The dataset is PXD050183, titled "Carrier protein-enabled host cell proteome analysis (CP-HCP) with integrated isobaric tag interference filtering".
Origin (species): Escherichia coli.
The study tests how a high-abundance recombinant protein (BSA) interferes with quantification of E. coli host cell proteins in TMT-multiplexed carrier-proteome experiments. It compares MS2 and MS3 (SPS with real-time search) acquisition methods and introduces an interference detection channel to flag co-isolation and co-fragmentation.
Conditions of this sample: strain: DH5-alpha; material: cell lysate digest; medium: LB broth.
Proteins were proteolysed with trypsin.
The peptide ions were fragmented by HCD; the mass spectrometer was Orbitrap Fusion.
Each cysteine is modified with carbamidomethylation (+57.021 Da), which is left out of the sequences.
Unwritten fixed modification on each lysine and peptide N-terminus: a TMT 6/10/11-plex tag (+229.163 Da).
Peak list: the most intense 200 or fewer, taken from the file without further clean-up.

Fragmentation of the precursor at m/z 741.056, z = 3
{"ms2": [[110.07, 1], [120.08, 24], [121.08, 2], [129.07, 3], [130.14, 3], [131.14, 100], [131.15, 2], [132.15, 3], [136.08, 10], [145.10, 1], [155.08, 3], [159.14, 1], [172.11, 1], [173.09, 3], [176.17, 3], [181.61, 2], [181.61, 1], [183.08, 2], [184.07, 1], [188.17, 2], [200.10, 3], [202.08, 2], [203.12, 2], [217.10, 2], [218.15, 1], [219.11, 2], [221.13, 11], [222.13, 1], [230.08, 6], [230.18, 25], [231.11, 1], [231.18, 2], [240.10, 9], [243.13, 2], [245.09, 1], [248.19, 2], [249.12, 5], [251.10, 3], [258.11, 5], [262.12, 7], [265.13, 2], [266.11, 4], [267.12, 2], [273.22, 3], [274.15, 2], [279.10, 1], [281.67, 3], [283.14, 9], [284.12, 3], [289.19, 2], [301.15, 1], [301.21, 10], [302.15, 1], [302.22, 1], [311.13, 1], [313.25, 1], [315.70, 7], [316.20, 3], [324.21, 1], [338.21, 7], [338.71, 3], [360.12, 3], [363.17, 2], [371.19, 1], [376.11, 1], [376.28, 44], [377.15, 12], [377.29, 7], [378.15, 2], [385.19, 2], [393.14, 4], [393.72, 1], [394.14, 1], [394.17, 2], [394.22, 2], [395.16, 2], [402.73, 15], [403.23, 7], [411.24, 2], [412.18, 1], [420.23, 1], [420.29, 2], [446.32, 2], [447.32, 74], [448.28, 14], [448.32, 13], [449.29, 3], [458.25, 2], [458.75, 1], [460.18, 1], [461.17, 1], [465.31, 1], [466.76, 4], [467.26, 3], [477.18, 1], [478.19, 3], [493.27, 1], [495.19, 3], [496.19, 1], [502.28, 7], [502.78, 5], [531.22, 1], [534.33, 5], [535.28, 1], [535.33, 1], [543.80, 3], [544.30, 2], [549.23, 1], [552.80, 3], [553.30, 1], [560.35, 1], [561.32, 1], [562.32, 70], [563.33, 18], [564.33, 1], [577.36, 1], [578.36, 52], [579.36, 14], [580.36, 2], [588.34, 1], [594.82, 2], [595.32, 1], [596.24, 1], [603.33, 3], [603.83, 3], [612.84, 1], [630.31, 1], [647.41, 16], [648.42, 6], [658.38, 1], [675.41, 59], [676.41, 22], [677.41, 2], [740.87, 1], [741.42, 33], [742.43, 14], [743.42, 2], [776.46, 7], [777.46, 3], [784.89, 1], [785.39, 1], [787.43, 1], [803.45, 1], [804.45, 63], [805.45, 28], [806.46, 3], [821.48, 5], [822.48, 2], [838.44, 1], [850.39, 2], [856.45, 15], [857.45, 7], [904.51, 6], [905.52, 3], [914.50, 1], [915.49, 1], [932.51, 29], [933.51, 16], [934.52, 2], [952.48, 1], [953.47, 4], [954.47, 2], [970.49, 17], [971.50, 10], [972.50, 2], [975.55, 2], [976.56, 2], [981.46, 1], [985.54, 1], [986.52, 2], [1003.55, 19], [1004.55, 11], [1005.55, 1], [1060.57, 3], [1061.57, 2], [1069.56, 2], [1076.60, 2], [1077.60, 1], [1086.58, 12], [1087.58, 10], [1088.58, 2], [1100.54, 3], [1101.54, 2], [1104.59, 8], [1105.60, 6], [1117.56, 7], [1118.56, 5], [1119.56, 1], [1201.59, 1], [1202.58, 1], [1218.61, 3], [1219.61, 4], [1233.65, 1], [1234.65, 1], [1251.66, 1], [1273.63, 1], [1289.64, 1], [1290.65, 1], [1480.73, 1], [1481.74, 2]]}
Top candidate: AFNIEQATFNDYMAK (confidence 0.99)
Chemical formula: C95[13C]8H155N21[15N]2O29S; Matched intensity: 79%; Backbone bonds with an ion: 14 of 14; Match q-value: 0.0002; Observed mass: 2220.146 Da; Stretches of unproven order: none
Matched peaks:
- 376.28: y1+
- 447.32: y2+
- 578.36: y3+
- 856.45: y5+
- 970.49: y6+
- 1117.56: y7+
- 1218.61: y8+
- 1289.64: y9+
- 301.21: b1+
- 448.28: b2+
- 562.32: b3+
- 675.41: b4+
- 804.45: b5+
- 932.51: b6+
- 1003.55: b7+
- 1104.59: b8+
- 1251.66: b9+
- 1480.73: b11+
- 560.35: y3-H2O+
- 838.44: y5-H2O+
- 952.48: y6-H2O+
- 953.47: y6-NH3+
- 1100.54: y7-NH3+
- 1201.59: y8-NH3+
- 658.38: b4-NH3+
- 787.43: b5-NH3+
- 914.50: b6-H2O+
- 985.54: b7-H2O+
- 986.52: b7-NH3+
- 1086.58: b8-H2O+
- 1233.65: b9-H2O+
- 1234.65: b9-NH3+
- 273.22: a1+
- 420.29: a2+
- 534.33: a3+
- 647.41: a4+
- 776.46: a5+
- 904.51: a6+
- 975.55: a7+
- 1076.60: a8+
- 145.10: internal AT-CO
- 155.08: internal AT-H2O
- 172.11: internal QA-CO
- 173.09: internal AT
- 200.10: internal QA
- 202.08: internal ND-CO
- 221.13: internal TF-CO
- 230.08: internal ND
- 231.11: internal TF-H2O
- 240.10: internal EQ-H2O
- 243.13: internal IE
- 249.12: internal TF
- 251.10: internal DY-CO
- 258.11: internal EQ
- 262.12: internal FN
- 279.10: internal DY
- 283.14: internal QAT-H2O
- 301.15: internal QAT
- 363.17: internal TFN
- 371.19: internal IEQ
- 377.15: internal FND
- 393.14: internal NDY
- 478.19: internal TFND
- 120.08: Imm-F
- 136.08: Imm-Y
- 130.14: reporter ion
- 131.14: reporter ion
- 131.15: reporter ion
- 121.08: Imm-F isotope
- 132.15: reporter ion isotope
- 222.13: internal TF-CO isotope
- 302.22: b1+ isotope
- 377.29: y1+ isotope
- 378.15: internal FND isotope
- 394.14: internal NDY isotope
- 448.32: y2+ isotope
- 449.29: b2+ isotope
- 535.33: a3+ isotope
- 563.33: b3+ isotope
- 564.33: b3+ 2nd isotope
- 579.36: y3+ isotope
- 648.42: a4+ isotope
- 676.41: b4+ isotope
- 677.41: b4+ 2nd isotope
- 777.46: a5+ isotope
- 805.45: b5+ isotope
- 806.46: b5+ 2nd isotope
- 857.45: y5+ isotope
- 905.52: a6+ isotope
- 933.51: b6+ isotope
- 934.52: b6+ 2nd isotope
- 954.47: y6-NH3+ isotope
- 971.50: y6+ isotope
- 972.50: y6+ 2nd isotope
- 976.56: a7+ isotope
- 1004.55: b7+ isotope
- 1005.55: b7+ 2nd isotope
- 1077.60: a8+ isotope
- 1087.58: b8-H2O+ isotope
- 1088.58: b8-H2O+ 2nd isotope
- 1101.54: y7-NH3+ isotope
- 1105.60: b8+ isotope
- 1118.56: y7+ isotope
- 1119.56: y7+ 2nd isotope
- 1202.58: y8-NH3+ isotope
- 1219.61: y8+ isotope
- 1290.65: y9+ isotope
- 1481.74: b11+ isotope